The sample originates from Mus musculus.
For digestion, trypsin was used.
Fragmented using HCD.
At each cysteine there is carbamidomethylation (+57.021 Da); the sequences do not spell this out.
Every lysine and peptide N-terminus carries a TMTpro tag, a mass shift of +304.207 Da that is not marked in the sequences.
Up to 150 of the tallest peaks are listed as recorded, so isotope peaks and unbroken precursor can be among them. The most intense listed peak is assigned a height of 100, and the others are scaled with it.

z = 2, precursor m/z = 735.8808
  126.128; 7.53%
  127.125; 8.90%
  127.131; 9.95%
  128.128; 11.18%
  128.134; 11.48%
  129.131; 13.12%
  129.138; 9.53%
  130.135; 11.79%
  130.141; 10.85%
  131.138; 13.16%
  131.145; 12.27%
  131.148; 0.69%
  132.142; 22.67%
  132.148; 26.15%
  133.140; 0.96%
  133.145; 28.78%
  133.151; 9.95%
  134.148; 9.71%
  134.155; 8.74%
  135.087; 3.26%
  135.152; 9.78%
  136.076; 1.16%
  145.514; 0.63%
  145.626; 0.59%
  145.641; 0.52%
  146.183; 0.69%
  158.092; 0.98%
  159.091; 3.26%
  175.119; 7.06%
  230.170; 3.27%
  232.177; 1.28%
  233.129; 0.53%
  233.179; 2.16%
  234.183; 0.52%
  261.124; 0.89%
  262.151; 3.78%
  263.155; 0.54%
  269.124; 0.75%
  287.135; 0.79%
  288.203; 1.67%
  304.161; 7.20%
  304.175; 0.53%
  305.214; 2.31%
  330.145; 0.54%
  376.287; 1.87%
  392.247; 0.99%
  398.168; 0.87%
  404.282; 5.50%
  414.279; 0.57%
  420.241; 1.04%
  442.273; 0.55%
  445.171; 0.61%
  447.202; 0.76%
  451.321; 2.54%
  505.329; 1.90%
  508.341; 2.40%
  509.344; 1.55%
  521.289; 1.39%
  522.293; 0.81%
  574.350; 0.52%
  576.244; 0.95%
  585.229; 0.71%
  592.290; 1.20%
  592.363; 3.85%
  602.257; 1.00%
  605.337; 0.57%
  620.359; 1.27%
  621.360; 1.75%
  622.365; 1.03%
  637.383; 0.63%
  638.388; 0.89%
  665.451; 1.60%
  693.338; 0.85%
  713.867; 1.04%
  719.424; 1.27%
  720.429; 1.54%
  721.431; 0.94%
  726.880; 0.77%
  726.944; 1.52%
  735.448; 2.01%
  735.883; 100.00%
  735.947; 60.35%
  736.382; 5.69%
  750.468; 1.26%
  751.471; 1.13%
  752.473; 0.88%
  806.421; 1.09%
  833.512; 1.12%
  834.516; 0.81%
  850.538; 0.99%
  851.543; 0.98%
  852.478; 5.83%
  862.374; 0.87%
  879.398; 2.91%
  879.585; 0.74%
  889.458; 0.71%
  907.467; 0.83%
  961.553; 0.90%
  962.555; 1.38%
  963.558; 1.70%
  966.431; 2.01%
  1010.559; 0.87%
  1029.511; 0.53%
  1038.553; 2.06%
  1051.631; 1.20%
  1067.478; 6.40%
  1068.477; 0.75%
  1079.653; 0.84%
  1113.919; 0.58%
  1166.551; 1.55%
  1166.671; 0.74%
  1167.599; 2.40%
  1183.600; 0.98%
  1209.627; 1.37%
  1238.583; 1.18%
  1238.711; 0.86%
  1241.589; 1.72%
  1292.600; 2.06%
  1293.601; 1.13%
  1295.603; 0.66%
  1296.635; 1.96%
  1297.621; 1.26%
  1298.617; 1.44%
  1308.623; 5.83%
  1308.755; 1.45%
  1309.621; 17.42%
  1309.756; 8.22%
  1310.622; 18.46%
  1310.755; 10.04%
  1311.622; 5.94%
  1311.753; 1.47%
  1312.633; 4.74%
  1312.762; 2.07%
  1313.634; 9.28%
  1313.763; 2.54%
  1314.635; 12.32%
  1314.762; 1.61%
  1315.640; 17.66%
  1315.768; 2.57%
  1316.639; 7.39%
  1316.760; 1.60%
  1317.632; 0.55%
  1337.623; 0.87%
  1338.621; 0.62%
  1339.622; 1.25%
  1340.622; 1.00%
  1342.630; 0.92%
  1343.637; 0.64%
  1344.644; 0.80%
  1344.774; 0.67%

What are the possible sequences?
* VTSPYWEER 99%

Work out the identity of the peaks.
{"175.119": "y1", "304.161": "y2", "879.398": "y6", "966.431": "y7", "1067.478": "y8", "404.282": "b1", "505.329": "b2", "592.363": "b3", "852.478": "b5", "1038.553": "b6", "1167.599": "b7", "1296.635": "b8", "158.092": "y1-NH3", "287.135": "y2-NH3", "602.257": "y4-NH3", "862.374": "y6-NH3", "574.350": "b3-H2O", "376.287": "a1", "1010.559": "a6", "726.880": "precursor-H2O++", "735.883": "precursor++", "445.171": "int(WEE)", "447.202": "int(PYW)", "576.244": "int(PYWE)", "136.076": "immonium Y", "159.091": "immonium W", "305.214": "whole tag", "126.128": "tag reporter", "127.125": "tag reporter", "127.131": "tag reporter", "128.128": "tag reporter", "128.134": "tag reporter", "129.131": "tag reporter", "129.138": "tag reporter", "130.135": "tag reporter", "130.141": "tag reporter", "131.138": "tag reporter", "131.145": "tag reporter", "131.148": "tag reporter", "132.142": "tag reporter", "132.148": "tag reporter", "133.140": "tag reporter", "133.145": "tag reporter", "133.151": "tag reporter", "134.148": "tag reporter", "134.155": "tag reporter", "135.152": "tag reporter", "736.382": "precursor++ 13C", "1068.477": "y8 13C"}

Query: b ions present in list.
b1, b2, b3, b5, b6, b7 and b8.

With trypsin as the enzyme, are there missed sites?
Zero missed sites.

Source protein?
Ubiquitin carboxyl-terminal hydrolase CYLD (Cyld, Q80TQ2), residues 11 to 19.

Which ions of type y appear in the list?
y1, y2, y6, y7 and y8.